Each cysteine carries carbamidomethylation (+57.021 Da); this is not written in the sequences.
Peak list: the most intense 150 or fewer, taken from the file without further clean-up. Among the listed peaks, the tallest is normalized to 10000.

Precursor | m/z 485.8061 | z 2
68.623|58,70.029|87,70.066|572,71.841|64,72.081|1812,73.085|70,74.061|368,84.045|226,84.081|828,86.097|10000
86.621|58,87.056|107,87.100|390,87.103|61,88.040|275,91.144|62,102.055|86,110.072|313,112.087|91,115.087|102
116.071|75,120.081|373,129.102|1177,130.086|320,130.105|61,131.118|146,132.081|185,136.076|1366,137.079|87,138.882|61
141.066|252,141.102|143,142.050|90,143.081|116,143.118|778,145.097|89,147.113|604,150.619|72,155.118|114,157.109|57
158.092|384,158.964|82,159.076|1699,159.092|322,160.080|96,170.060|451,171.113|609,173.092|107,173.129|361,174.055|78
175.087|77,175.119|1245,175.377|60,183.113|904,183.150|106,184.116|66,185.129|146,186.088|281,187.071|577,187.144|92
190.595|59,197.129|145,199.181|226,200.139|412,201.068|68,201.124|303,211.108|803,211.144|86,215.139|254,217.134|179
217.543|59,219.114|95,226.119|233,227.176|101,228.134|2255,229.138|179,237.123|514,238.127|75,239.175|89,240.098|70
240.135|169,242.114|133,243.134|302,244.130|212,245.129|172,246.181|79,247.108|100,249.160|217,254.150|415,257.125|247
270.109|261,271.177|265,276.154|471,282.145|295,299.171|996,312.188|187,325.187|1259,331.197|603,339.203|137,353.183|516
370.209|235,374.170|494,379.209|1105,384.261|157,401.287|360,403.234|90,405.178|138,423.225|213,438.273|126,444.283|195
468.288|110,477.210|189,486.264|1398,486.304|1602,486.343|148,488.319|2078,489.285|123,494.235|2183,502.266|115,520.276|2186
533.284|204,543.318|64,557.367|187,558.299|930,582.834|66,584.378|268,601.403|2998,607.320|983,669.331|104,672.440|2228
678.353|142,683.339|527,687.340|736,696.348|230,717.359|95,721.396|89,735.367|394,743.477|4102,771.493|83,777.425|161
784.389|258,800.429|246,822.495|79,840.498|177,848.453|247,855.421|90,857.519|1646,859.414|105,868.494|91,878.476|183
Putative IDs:
  LNAALSIIR | 0.99
Calculated monoisotopic mass: 969.5971 Da
Error: +0.5 ppm
Bond coverage: 7 of 8
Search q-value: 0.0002
Protein match: Uncharacterized protein (NCAV_0609, A0A2K5AQ82)
Position in protein: 127-135
Species: Candidatus Nitrosocaldus
Stretches of unproven order: none
Annotation: 86.097 = immonium L/I; 87.056 = immonium N; 87.100 = immonium L/I M+1; 112.087 = immonium R-NH3; 115.087 = int(AA-CO); 143.081 = int(AA); 157.109 = y1-H2O+; 158.092 = y1-NH3+; 173.129 = int(LS-CO); 175.119 = y1+; 183.113 = int(LS-H2O); 184.116 = int(LS-H2O) M+1; 185.129 = int(AL); 186.088 = int(NA); 199.181 = int(II-CO); 200.139 = a2+; 201.124 = int(LS); 211.108 = b2-NH3+; 227.176 = int(II); 228.134 = b2+; 229.138 = b2+ M+1; 257.125 = int(NAA); 271.177 = a3+; 282.145 = b3-NH3+; 299.171 = b3+; 353.183 = b4-NH3+; 370.209 = b4+; 384.261 = y3-NH3+; 401.287 = y3+; 488.319 = y4+; 584.378 = y5-NH3+; 601.403 = y5+; 672.440 = y6+; 743.477 = y7+; 840.498 = y8-NH3+; 857.519 = y8+

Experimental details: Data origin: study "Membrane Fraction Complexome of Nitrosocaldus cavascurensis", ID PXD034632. Organism(s): Candidatus Nitrosocaldus cavascurensis. Experimental condition: material: cell membrane fraction; medium: freshwater medium with 1 mM ammonium chloride and 1 mM pyruvate; setting: bioreactor batch culture at 68 °C, pH 7.0; extract: n-dodecyl-beta-D-maltoside solubilized membrane proteins, blue-native PAGE gel bands. enzyme=trypsin. MS used: Q Exactive HF. The software merged each recognised isotope cluster into one peak at charge 1.